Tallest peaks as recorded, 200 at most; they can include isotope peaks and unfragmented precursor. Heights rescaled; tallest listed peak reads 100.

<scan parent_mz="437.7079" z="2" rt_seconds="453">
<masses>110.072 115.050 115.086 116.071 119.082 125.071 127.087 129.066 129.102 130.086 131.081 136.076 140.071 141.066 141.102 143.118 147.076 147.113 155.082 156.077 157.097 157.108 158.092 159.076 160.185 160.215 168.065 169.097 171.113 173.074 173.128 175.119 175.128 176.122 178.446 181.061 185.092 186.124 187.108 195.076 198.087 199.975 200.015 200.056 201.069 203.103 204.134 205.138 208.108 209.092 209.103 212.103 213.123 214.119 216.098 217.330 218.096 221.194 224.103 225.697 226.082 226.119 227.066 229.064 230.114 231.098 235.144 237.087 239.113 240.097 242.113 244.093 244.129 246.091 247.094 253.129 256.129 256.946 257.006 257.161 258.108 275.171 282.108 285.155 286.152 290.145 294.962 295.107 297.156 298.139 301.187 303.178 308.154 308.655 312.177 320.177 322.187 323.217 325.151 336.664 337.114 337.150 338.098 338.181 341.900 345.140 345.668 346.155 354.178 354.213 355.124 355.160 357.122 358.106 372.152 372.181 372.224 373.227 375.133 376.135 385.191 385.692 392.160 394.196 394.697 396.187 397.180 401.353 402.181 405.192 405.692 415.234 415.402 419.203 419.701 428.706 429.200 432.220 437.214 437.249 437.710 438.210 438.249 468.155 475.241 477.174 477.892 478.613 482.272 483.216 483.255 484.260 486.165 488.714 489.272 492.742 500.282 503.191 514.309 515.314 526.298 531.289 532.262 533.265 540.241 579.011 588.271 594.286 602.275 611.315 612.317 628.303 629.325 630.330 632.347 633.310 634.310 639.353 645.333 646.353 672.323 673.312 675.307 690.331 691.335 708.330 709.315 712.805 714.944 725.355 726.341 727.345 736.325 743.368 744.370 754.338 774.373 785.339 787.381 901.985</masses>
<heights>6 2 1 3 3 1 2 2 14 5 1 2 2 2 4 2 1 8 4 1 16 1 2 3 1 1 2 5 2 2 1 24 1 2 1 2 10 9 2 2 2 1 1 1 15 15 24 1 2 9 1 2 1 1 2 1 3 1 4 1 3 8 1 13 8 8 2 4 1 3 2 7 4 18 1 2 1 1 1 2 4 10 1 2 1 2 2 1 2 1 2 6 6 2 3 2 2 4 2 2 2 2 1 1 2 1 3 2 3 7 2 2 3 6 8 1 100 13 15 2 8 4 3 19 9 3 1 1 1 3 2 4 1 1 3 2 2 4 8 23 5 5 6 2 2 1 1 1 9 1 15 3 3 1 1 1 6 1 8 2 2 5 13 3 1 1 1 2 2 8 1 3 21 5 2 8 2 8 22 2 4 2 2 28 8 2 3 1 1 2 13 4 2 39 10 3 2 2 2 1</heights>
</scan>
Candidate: MNEQPAGK
Estimated probability: 99%
Modified residues: none; Formula: C35H59N11O13S; Theoretical neutral mass: 873.4015 Da; Mass error: -0.2 ppm; Intensity explained: 46%; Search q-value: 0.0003; Protein: 40S ribosomal protein S30 (A0A0F7SP60); Protein positions: 57-64; Species: Phaffia rhodozyma; Residues the ladder does not order: none
Peaks accounted for: {"129.066": "int(AG)", "129.102": "y1-H2O", "130.086": "y1-NH3", "141.102": "int(PA-CO)", "147.113": "y1", "169.097": "int(PA)", "186.124": "y2-H2O", "187.108": "y2-NH3", "204.134": "y2", "205.138": "y2 iso1", "216.098": "int(NE-CO)", "218.096": "a2", "226.082": "int(NE-H2O)", "226.119": "int(QP)", "229.064": "b2-NH3", "230.114": "int(EQ-CO)", "240.097": "int(EQ-H2O)", "244.093": "int(NE)", "246.091": "b2", "247.094": "b2 iso1", "257.161": "y3-H2O", "258.108": "int(EQ)", "275.171": "y3", "297.156": "int(QPA)", "337.150": "int(EQP-H2O)", "354.178": "int(QPAG)", "354.213": "y4-H2O", "355.160": "int(EQP)", "357.122": "b3-H2O", "358.106": "b3-NH3", "372.152": "int(NEQ)", "372.224": "y4", "373.227": "y4 iso1", "375.133": "b3", "376.135": "b3 iso1", "428.706": "prec-H2O 2+", "437.710": "prec 2+", "438.210": "prec 2+ iso1", "483.255": "y5-NH3", "484.260": "y5-NH3 iso1", "486.165": "b4-NH3", "500.282": "y5", "503.191": "b4", "611.315": "y6-H2O", "612.317": "y6-H2O iso1", "629.325": "y6", "630.330": "y6 iso1", "725.355": "y7-H2O", "726.341": "y7-NH3", "727.345": "y7-NH3 iso1", "743.368": "y7", "744.370": "y7 iso1"}

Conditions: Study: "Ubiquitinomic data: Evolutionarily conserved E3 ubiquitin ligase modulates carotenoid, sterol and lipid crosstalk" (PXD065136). In terms of species, the sample is from Phaffia rhodozyma. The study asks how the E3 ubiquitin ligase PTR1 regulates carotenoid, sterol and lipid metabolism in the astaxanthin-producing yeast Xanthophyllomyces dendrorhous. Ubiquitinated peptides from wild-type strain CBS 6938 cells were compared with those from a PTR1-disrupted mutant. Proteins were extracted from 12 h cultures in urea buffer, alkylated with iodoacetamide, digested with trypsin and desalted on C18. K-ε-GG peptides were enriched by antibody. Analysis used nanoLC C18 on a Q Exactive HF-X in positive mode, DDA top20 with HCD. Sample conditions: strain: CBS 6938; material: cells; time: 12 h culture; extract: K-ε-GG ubiquitin remnant peptide enrichment. Protein digestion was performed with trypsin. Measured on Q Exactive HF-X (HCD).